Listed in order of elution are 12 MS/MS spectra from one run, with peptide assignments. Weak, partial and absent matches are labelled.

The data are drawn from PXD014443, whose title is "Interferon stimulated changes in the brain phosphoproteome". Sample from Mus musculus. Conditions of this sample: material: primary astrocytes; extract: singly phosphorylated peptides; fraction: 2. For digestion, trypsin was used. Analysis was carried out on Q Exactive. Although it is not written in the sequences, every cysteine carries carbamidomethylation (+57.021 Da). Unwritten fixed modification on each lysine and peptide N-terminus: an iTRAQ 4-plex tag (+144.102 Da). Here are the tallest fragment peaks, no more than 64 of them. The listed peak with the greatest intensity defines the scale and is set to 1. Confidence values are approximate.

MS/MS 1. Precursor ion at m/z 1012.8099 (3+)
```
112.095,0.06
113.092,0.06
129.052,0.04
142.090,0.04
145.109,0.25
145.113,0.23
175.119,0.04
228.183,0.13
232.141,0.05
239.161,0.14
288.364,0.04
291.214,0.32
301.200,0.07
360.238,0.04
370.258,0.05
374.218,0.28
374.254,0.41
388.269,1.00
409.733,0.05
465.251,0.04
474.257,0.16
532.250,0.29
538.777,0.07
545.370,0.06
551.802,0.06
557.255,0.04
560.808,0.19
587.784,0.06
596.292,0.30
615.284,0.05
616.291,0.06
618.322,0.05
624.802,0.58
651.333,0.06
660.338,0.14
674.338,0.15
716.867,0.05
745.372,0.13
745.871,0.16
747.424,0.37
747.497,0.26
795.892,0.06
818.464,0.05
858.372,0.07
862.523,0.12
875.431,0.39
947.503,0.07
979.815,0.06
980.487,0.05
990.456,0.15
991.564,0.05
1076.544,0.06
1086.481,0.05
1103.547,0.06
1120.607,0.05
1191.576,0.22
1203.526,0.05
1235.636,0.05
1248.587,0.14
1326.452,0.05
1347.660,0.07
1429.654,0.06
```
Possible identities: {"QKSDAEEDGVTGS(ph)QDEEDSKPK isolated at M+1": 0.95}
Fragment assignments:
| m/z | ion |
|---|---|
| 291.214 | y_1 |
| 388.269 | y_2 |
| 747.497 | y_4 |
| 374.254 | y_4^2 |
| 862.523 | y_5 |
| 991.564 | y_6 |
| 1120.607 | y_7 |
| 560.808 | y_7^2 |
| 1235.636 | y_8 |
| 618.322 | y_8^2 |
| 545.370 | b_2 |
| 747.424 | b_4 |
| 374.218 | b_4^2 |
| 818.464 | b_5 |
| 409.733 | b_5^2 |
| 947.503 | b_6 |
| 474.257 | b_6^2 |
| 1076.544 | b_7 |
| 538.777 | b_7^2 |
| 1191.576 | b_8 |
| 596.292 | b_8^2 |
| 1248.587 | b_9 |
| 624.802 | b_9^2 |
| 1347.660 | b_10 |
| 674.338 | b_10^2 |
| 370.258 | y_2-H2O |
| 551.802 | y_7-H2O^2 |
| 716.867 | y_10-H3PO4^2 |
| 745.372 | y_11-H3PO4^2 |
| 795.892 | y_12-H3PO4^2 |
| 465.251 | b_6-H2O^2 |
| 587.784 | b_8-NH3^2 |
| 616.291 | b_9-NH3^2 |
| 979.815 | parent-H3PO4^3 |
| 360.238 | internal KS |
| 145.109 | intact tag |
| 745.871 | y_11-H3PO4^2 isotope |

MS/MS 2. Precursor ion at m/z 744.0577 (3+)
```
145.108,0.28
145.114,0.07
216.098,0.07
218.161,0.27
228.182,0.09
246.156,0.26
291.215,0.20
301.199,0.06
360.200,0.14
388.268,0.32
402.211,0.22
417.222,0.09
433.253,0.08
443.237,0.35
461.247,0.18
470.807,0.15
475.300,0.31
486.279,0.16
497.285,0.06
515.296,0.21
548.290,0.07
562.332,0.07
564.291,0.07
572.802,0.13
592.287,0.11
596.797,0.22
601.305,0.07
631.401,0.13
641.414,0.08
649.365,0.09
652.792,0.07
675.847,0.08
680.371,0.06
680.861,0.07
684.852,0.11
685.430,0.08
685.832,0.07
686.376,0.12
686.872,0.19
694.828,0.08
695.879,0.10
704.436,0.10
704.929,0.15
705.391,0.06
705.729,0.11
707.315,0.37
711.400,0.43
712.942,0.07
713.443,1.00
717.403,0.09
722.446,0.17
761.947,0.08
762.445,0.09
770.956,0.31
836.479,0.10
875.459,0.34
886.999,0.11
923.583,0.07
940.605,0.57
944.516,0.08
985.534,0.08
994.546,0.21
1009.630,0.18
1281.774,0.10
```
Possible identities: {"TNTMN(deam)GS(ph)KSPVISRPK": 0.90}
Fragment assignments:
| m/z | ion |
|---|---|
| 291.215 | y_1 |
| 388.268 | y_2 |
| 631.401 | y_4 |
| 940.605 | y_7 |
| 470.807 | y_7^2 |
| 246.156 | b_1 |
| 360.200 | b_2 |
| 461.247 | b_3 |
| 592.287 | b_4 |
| 707.315 | b_5 |
| 923.583 | y_7-NH3 |
| 1009.630 | y_8-H2O |
| 641.414 | y_9-H2O^2 |
| 713.443 | y_11-H3PO4^2 |
| 770.956 | y_12-H3PO4^2 |
| 836.479 | y_13-H3PO4^2 |
| 886.999 | y_14-H3PO4^2 |
| 443.237 | b_3-H2O |
| 596.797 | b_9-H3PO4^2 |
| 218.161 | a_1 |
| 433.253 | a_3 |
| 564.291 | a_4 |
| 711.400 | parent-H3PO4^3 |
| 216.098 | internal NT |
| 145.108 | intact tag |

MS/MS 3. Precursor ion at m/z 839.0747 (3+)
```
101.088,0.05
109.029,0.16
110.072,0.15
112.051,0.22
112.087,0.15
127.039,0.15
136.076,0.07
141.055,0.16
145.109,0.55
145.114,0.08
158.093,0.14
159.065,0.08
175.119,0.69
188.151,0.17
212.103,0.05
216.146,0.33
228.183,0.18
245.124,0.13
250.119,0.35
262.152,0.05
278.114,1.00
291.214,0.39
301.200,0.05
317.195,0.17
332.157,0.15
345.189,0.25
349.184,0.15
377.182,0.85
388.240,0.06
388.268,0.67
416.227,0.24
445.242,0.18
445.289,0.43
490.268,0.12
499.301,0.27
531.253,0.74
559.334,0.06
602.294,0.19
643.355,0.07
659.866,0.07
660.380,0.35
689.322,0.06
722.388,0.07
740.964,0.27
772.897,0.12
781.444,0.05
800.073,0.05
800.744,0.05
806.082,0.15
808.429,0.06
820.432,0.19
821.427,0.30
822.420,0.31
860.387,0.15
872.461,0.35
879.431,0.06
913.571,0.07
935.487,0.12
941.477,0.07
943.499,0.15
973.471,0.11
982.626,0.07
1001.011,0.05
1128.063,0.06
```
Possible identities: {"AEADASGNLTKES(ph)PDTNGPK isolated at M+1": 0.98}
Fragment assignments:
| m/z | ion |
|---|---|
| 291.214 | y_1 |
| 388.268 | y_2 |
| 445.289 | y_3 |
| 559.334 | y_4 |
| 660.380 | y_5 |
| 872.461 | y_7 |
| 216.146 | b_1 |
| 345.189 | b_2 |
| 416.227 | b_3 |
| 531.253 | b_4 |
| 602.294 | b_5 |
| 689.322 | b_6 |
| 860.387 | b_8 |
| 973.471 | b_9 |
| 643.355 | y_5-NH3 |
| 941.477 | y_8-H3PO4 |
| 722.388 | y_11-H3PO4^2 |
| 943.499 | y_16-H3PO4^2 |
| 1001.011 | y_17-H3PO4^2 |
| 772.897 | b_13-H3PO4^2 |
| 821.427 | b_14-H3PO4^2 |
| 188.151 | a_1 |
| 317.195 | a_2 |
| 806.082 | parent-H3PO4^3 |
| 145.109 | intact tag |

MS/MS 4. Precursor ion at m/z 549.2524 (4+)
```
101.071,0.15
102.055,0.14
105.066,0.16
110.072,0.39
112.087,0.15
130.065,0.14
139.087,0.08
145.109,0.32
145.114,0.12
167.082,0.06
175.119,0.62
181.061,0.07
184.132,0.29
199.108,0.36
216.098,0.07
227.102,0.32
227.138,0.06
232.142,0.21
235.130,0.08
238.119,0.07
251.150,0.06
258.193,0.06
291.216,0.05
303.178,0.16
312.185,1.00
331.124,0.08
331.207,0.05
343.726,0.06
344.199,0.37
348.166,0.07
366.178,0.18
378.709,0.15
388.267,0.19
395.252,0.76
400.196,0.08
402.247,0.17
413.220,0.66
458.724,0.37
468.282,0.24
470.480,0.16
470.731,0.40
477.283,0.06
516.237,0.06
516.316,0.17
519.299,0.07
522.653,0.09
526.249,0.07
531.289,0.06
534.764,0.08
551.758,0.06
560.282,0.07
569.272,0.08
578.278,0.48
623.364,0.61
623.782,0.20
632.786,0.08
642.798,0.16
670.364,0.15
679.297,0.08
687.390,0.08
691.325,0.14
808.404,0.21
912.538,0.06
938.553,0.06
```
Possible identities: {"IHIDPESQDCS(ph)PATSRR isolated at M+1": 0.85}
Fragment assignments:
| m/z | ion |
|---|---|
| 175.119 | y_1 |
| 519.299 | y_4 |
| 687.390 | y_6 |
| 344.199 | y_6^2 |
| 258.193 | b_1 |
| 395.252 | b_2 |
| 623.364 | b_4 |
| 312.185 | b_4^2 |
| 251.150 | y_4-H2O^2 |
| 670.364 | y_6-NH3 |
| 378.709 | y_7-H3PO4^2 |
| 458.724 | y_8-H3PO4^2 |
| 516.237 | y_9-H3PO4^2 |
| 623.782 | y_11-H3PO4^2 |
| 303.178 | b_4-H2O^2 |
| 199.108 | internal PE-CO |
| 216.098 | internal SQ |
| 227.102 | internal PE |
| 331.124 | internal SQD |
| 366.178 | internal HID |
| 101.071 | immonium Q |
| 102.055 | immonium E |
| 110.072 | immonium H |
| 112.087 | immonium R-NH3 |
| 145.109 | intact tag |

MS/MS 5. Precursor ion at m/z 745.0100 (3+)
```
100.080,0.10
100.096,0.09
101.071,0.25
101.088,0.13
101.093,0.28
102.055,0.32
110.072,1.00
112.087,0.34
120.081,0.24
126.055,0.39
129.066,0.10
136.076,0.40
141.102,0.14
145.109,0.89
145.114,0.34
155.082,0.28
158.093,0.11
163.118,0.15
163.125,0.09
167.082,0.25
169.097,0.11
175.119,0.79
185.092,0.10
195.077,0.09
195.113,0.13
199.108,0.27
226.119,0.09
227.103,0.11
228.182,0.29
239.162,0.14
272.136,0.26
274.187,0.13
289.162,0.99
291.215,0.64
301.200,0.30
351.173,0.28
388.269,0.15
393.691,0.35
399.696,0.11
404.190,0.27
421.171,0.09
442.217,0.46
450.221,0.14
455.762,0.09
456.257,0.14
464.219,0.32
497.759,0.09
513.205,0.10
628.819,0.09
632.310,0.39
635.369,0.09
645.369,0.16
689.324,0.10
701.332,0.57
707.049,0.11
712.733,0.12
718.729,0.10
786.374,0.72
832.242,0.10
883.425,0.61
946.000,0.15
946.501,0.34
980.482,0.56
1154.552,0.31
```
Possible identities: {"SREDS(ph)PELNPPPGIDDNR isolated at M+1": 0.95, "S(ph)REDSPELNPPPGIDDNR isolated at M+1": 0.05}
Localization is not certain.
Fragment assignments for the leading candidate:
| m/z | ion |
|---|---|
| 175.119 | y_1 |
| 289.162 | y_2 |
| 404.190 | y_3 |
| 689.324 | y_6 |
| 786.374 | y_7 |
| 393.691 | y_7^2 |
| 883.425 | y_8 |
| 442.217 | y_8^2 |
| 980.482 | y_9 |
| 632.310 | b_4 |
| 513.205 | b_7^2 |
| 158.093 | y_1-NH3 |
| 272.136 | y_2-NH3 |
| 701.332 | b_5-H3PO4 |
| 351.173 | b_5-H3PO4^2 |
| 399.696 | b_6-H3PO4^2 |
| 464.219 | b_7-H3PO4^2 |
| 1154.552 | b_9-H3PO4 |
| 155.082 | internal PG |
| 195.113 | internal PP |
| 199.108 | internal PE-CO |
| 227.103 | internal PE |
| 102.055 | immonium E |
| 112.087 | immonium R-NH3 |
| 145.109 | intact tag |

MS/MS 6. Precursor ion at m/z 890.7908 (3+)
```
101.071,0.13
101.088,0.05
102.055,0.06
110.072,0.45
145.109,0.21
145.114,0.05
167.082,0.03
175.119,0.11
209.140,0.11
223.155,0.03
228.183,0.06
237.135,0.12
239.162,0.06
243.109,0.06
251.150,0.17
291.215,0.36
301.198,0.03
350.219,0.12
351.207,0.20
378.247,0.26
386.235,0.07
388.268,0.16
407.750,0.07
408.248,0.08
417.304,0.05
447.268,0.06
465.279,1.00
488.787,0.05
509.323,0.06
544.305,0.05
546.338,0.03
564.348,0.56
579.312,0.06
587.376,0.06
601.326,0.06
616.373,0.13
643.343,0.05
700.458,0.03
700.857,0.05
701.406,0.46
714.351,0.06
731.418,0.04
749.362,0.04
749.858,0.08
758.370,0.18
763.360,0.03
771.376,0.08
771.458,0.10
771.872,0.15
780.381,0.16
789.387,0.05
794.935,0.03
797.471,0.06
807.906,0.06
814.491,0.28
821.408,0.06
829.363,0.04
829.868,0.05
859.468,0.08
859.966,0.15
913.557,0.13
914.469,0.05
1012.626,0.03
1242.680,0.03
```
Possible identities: {"KTS(ph)LDGSQNQDDVVLHVSSK isolated at M+1": 0.65, "KT(ph)SLDGSQNQDDVVLHVSSK isolated at M+1": 0.30}
Localization is not certain.
Fragment assignments for the leading candidate:
| m/z | ion |
|---|---|
| 291.215 | y_1 |
| 378.247 | y_2 |
| 465.279 | y_3 |
| 564.348 | y_4 |
| 701.406 | y_5 |
| 351.207 | y_5^2 |
| 814.491 | y_6 |
| 407.750 | y_6^2 |
| 913.557 | y_7 |
| 1012.626 | y_8 |
| 1242.680 | y_10 |
| 417.304 | b_1 |
| 829.363 | b_12^2 |
| 447.268 | y_3-H2O |
| 546.338 | y_4-H2O |
| 797.471 | y_6-NH3 |
| 587.376 | b_3-H3PO4 |
| 700.458 | b_4-H3PO4 |
| 408.248 | b_5-H3PO4^2 |
| 544.305 | b_8-H3PO4^2 |
| 601.326 | b_9-H3PO4^2 |
| 780.381 | b_12-H3PO4^2 |
| 209.140 | internal HV-CO |
| 223.155 | internal LH-CO |
| 237.135 | internal HV |
| 243.109 | internal QN |
| 251.150 | internal LH |
| 350.219 | internal VLH |
| 101.071 | immonium Q |
| 110.072 | immonium H |
| 145.109 | intact tag |
| 829.868 | b_12^2 isotope |

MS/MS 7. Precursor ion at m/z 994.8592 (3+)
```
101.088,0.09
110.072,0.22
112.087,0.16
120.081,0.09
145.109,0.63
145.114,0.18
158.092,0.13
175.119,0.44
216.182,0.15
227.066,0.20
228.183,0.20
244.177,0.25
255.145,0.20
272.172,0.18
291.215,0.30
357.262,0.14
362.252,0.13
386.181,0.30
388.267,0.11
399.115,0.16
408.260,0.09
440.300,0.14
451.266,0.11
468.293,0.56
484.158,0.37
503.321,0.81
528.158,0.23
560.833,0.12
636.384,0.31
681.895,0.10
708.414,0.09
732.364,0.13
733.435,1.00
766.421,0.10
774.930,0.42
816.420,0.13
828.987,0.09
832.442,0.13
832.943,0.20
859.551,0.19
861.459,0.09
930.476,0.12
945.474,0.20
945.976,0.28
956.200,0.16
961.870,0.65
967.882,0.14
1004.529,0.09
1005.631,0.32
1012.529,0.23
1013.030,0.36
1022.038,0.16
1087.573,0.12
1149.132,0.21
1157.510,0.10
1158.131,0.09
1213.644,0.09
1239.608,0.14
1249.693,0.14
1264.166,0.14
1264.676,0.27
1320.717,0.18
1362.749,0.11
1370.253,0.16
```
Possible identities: {"VITEKPS(ph)VQTQ(deam)RASLLESSAAGSPR isolated at M+1": 0.75, "VITEKPS(ph)VQ(deam)TQRASLLESSAAGSPR isolated at M+1": 0.10}
Fragment assignments for the leading candidate:
| m/z | ion |
|---|---|
| 175.119 | y_1 |
| 272.172 | y_2 |
| 732.364 | y_8 |
| 1087.573 | y_11 |
| 816.420 | y_16^2 |
| 244.177 | b_1 |
| 357.262 | b_2 |
| 859.551 | b_5 |
| 158.092 | y_1-NH3 |
| 255.145 | y_2-NH3 |
| 1013.030 | y_20-H3PO4^2 |
| 1213.644 | y_22-H3PO4^2 |
| 1264.166 | y_23-H3PO4^2 |
| 1320.717 | y_24-H3PO4^2 |
| 440.300 | b_3-H2O |
| 216.182 | a_1 |
| 961.870 | parent-H3PO4^3 |
| 112.087 | immonium R-NH3 |
| 145.109 | intact tag |
| 1264.676 | y_23-H3PO4^2 isotope |

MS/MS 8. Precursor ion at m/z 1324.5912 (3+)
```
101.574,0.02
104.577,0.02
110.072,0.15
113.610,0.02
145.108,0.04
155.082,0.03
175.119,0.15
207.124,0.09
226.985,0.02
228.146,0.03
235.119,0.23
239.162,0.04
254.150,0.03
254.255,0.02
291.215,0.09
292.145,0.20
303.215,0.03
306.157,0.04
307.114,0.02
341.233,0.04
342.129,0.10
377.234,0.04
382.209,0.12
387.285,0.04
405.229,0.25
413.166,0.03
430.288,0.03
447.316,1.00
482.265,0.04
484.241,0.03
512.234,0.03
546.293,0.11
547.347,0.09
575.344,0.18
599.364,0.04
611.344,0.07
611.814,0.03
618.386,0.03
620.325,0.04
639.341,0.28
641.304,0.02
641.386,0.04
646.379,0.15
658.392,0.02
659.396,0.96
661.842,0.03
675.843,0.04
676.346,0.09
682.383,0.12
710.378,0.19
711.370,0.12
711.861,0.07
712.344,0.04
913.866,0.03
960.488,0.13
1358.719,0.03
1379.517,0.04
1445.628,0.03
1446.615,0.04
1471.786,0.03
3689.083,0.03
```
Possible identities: {"M(ox)LPHAPGVQMQAIPEDAVHEDS(ph)GDEDGEDPDKR isolated at M+2": 0.90}
Fragment assignments:
| m/z | ion |
|---|---|
| 175.119 | y_1 |
| 447.316 | y_2 |
| 659.396 | y_4 |
| 960.488 | y_7 |
| 292.145 | b_1 |
| 405.229 | b_2 |
| 639.341 | b_4 |
| 710.378 | b_5 |
| 482.265 | b_8^2 |
| 546.293 | b_9^2 |
| 611.814 | b_10^2 |
| 675.843 | b_11^2 |
| 430.288 | y_2-NH3 |
| 641.386 | y_4-H2O |
| 1445.628 | y_12-H3PO4 |
| 341.233 | b_2-CH4SO |
| 575.344 | b_4-CH4SO |
| 646.379 | b_5-CH4SO |
| 377.234 | a_2 |
| 611.344 | a_4 |
| 682.383 | a_5 |
| 155.082 | internal PG |
| 207.124 | internal PH-CO |
| 235.119 | internal PH |
| 254.150 | internal PGV |
| 306.157 | internal PHA |
| 342.129 | internal PED |
| 382.209 | internal PGVQ |
| 413.166 | internal PEDA |
| 512.234 | internal PEDAV |
| 641.304 | internal PGVQMQ |
| 110.072 | immonium H |
| 145.108 | intact tag |
| 676.346 | b_11^2 isotope |

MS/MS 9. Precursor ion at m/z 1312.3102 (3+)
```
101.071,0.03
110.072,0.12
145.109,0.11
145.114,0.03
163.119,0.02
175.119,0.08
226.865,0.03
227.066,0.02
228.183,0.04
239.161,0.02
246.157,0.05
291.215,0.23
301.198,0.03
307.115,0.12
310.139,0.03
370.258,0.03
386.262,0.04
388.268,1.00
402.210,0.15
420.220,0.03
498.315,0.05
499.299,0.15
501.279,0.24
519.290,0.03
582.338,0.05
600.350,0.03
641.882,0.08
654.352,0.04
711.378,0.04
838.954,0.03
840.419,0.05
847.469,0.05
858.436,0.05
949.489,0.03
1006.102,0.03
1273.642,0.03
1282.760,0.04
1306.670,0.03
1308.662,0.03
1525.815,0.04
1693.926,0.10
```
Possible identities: {"TSSVVEEHFQGSAS(ph)PTEAATPAAGDRSPALEIQPK isolated at M+1": 0.15, "TSSVVEEHFQGSASPTEAAT(ph)PAAGDRSPALEIQPK isolated at M+1": 0.15, "TSS(ph)VVEEHFQGSASPTEAATPAAGDRSPALEIQPK isolated at M+1": 0.10, "TSSVVEEHFQGS(ph)ASPTEAATPAAGDRSPALEIQPK isolated at M+1": 0.05}
Localization is not certain.
Fragment assignments for the leading candidate:
| m/z | ion |
|---|---|
| 291.215 | y_1 |
| 388.268 | y_2 |
| 1282.760 | y_10 |
| 641.882 | y_10^2 |
| 1693.926 | y_15 |
| 847.469 | y_15^2 |
| 246.157 | b_1 |
| 420.220 | b_3 |
| 519.290 | b_4 |
| 370.258 | y_2-H2O |
| 498.315 | y_3-H2O |
| 499.299 | y_3-NH3 |
| 838.954 | y_15-NH3^2 |
| 402.210 | b_3-H2O |
| 501.279 | b_4-H2O |
| 600.350 | b_5-H2O |
| 858.436 | b_7-H2O |
| 101.071 | immonium Q |
| 110.072 | immonium H |
| 145.109 | intact tag |

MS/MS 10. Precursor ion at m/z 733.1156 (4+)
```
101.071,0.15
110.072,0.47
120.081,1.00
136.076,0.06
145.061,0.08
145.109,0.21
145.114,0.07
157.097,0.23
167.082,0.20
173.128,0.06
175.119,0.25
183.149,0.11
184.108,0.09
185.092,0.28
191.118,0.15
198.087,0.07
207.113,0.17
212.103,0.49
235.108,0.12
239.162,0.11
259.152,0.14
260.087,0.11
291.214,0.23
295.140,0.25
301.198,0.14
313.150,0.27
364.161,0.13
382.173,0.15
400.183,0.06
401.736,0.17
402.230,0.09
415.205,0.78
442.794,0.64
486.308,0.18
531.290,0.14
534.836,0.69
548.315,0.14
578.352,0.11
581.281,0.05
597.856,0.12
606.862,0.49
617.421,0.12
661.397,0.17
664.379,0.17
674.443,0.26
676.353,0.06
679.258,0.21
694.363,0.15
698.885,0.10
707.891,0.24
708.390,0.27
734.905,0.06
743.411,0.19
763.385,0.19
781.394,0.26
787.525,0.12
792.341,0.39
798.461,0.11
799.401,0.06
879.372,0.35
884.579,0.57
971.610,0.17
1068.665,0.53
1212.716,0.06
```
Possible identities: {"NSS(ph)PSISPNTSFASDGSPSPLGGIKR isolated at M+1": 0.70, "NS(ph)SPSISPNTSFASDGSPSPLGGIKR isolated at M+1": 0.25}
Localization is not certain.
Fragment assignments for the leading candidate:
| m/z | ion |
|---|---|
| 175.119 | y_1 |
| 617.421 | y_4 |
| 674.443 | y_5 |
| 787.525 | y_6 |
| 884.579 | y_7 |
| 442.794 | y_7^2 |
| 971.610 | y_8 |
| 486.308 | y_8^2 |
| 1068.665 | y_9 |
| 534.836 | y_9^2 |
| 578.352 | y_10^2 |
| 1212.716 | y_11 |
| 606.862 | y_11^2 |
| 664.379 | y_12^2 |
| 707.891 | y_13^2 |
| 743.411 | y_14^2 |
| 259.152 | b_1 |
| 597.856 | y_11-H2O^2 |
| 698.885 | y_13-H2O^2 |
| 415.205 | b_3-H3PO4 |
| 679.258 | b_5-H2O |
| 792.341 | b_6-H2O |
| 799.401 | b_7-H3PO4 |
| 879.372 | b_7-H2O |
| 145.061 | internal GS |
| 157.097 | internal PS-CO |
| 167.082 | internal PS-H2O |
| 184.108 | internal PN-CO |
| 185.092 | internal PS |
| 207.113 | internal SF-CO |
| 212.103 | internal PN |
| 235.108 | internal SF |
| 260.087 | internal SDG |
| 295.140 | internal PNT-H2O |
| 313.150 | internal PNT |
| 400.183 | internal SPNT |
| 120.081 | immonium F |
| 145.109 | intact tag |
| 708.390 | y_13^2 isotope |

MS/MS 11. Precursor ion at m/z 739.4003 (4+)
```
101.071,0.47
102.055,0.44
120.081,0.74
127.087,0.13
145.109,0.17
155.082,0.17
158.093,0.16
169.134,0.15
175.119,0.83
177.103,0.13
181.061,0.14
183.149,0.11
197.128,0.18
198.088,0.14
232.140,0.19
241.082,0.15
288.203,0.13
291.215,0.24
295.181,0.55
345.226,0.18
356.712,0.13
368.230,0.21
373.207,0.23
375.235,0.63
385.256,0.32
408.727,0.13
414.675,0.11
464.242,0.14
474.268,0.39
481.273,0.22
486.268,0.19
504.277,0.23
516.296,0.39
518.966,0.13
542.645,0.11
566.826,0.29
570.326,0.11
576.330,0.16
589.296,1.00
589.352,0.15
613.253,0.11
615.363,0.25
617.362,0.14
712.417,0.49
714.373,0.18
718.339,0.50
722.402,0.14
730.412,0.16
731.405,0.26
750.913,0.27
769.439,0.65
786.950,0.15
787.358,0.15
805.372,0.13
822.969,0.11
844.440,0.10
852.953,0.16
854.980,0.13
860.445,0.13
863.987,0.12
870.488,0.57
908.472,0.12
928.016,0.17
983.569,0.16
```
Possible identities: {"KGDS(ph)SAEELKLATQLTGPVMPIR isolated at M+1": 0.60, "KGDSS(ph)AEELKLATQLTGPVMPIR isolated at M+1": 0.35}
Localization is not certain.
Fragment assignments for the leading candidate:
| m/z | ion |
|---|---|
| 175.119 | y_1 |
| 288.203 | y_2 |
| 385.256 | y_3 |
| 516.296 | y_4 |
| 615.363 | y_5 |
| 712.417 | y_6 |
| 356.712 | y_6^2 |
| 769.439 | y_7 |
| 870.488 | y_8 |
| 983.569 | y_9 |
| 589.352 | b_3 |
| 295.181 | b_3^2 |
| 158.093 | y_1-NH3 |
| 368.230 | y_3-NH3 |
| 373.207 | b_5-H3PO4^2 |
| 408.727 | b_6-H3PO4^2 |
| 730.412 | b_10-H3PO4^2 |
| 786.950 | b_11-H3PO4^2 |
| 101.071 | immonium Q |
| 102.055 | immonium E |
| 145.109 | intact tag |

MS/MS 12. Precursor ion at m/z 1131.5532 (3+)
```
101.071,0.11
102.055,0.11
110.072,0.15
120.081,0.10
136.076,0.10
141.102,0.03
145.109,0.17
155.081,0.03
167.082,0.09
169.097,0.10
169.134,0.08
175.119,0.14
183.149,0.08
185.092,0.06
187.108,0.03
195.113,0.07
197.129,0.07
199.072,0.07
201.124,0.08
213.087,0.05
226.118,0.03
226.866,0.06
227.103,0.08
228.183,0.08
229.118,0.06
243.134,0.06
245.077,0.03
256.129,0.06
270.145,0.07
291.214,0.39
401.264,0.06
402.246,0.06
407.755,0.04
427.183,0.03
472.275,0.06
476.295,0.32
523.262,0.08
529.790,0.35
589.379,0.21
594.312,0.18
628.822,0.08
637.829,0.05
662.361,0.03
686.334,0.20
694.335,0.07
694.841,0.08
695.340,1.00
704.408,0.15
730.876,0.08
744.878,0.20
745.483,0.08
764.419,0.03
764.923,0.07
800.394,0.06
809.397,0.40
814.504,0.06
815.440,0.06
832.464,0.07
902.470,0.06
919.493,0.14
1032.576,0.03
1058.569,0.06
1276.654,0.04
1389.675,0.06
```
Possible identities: {"KSQLS(ph)EDESDVEISSLEDLSQDLGQK isolated at M+1": 0.95}
Fragment assignments:
| m/z | ion |
|---|---|
| 291.214 | y_1 |
| 476.295 | y_3 |
| 589.379 | y_4 |
| 704.408 | y_5 |
| 832.464 | y_6 |
| 919.493 | y_7 |
| 1032.576 | y_8 |
| 1276.654 | y_10 |
| 745.483 | b_4 |
| 401.264 | y_2-H2O |
| 402.246 | y_2-NH3 |
| 815.440 | y_6-NH3 |
| 902.470 | y_7-NH3 |
| 814.504 | b_5-H3PO4 |
| 407.755 | b_5-H3PO4^2 |
| 472.275 | b_6-H3PO4^2 |
| 1058.569 | b_7-H3PO4 |
| 529.790 | b_7-H3PO4^2 |
| 594.312 | b_8-H3PO4^2 |
| 637.829 | b_9-H3PO4^2 |
| 1389.675 | b_10-H3PO4 |
| 695.340 | b_10-H3PO4^2 |
| 744.878 | b_11-H3PO4^2 |
| 809.397 | b_12-H3PO4^2 |
| 201.124 | internal IS |
| 229.118 | internal VE |
| 243.134 | internal EI |
| 245.077 | internal ED |
| 101.071 | immonium Q |
| 102.055 | immonium E |
| 145.109 | intact tag |